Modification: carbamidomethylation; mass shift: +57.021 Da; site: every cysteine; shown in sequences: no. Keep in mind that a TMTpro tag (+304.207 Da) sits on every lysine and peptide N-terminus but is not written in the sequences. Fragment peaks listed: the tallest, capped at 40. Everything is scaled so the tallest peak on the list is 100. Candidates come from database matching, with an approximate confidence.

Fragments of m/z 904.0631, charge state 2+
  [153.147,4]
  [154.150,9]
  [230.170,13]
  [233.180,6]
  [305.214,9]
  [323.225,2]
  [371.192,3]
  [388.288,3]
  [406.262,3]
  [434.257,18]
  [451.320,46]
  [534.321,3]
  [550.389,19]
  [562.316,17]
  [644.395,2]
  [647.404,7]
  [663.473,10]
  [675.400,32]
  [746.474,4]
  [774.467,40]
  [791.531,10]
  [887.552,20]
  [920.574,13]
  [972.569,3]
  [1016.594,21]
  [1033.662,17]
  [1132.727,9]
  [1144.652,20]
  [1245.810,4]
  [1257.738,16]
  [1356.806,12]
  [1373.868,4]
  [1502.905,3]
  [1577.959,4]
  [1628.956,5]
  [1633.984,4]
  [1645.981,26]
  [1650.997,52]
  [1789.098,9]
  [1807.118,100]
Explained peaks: [(451.320, "y1 +K"), (550.389, "y2 +V"), (663.473, "y3 +L"), (791.531, "y4 +Q"), (920.574, "y5 +E"), (1033.662, "y6 +L"), (1132.727, "y7 +V"), (1245.810, "y8 +L"), (1373.868, "y9 +Q"), (434.257, "b1 +E"), (562.316, "b2 +Q"), (675.400, "b3 +L"), (774.467, "b4 +V"), (887.552, "b5 +L"), (1016.594, "b6 +E"), (1144.652, "b7 +Q"), (1257.738, "b8 +L"), (1356.806, "b9 +V"), (406.262, "a1"), (534.321, "a2"), (647.404, "a3"), (746.474, "a4"), (1807.118, "precursor"), (371.192, "internal LEQ"), (305.214, "whole tag")]
Leading candidate: EQLVLEQLVK, probability 99%
Mods: only the fixed ones
Formula: C70[13C]14H145N15[15N]4O23
Theoretical neutral mass: 1806.1112 Da
Backbone bonds with an ion: 9 of 9
Protein match: A-kinase anchor protein 12 isoform X1 (AKAP12, A0A9F3QTQ0)
Protein positions: 419-428
Species: Python bivittatus

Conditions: The biological source of the sample is Python bivittatus. Recorded for this sample: material: heart ventricle tissue; mixed: pooled feeding timepoints (TMT multiplex). The digestion used trypsin. MS/MS acquired on Q Exactive HF-X. Fragment peaks have been charge-reduced to 1+ wherever their charge could be determined.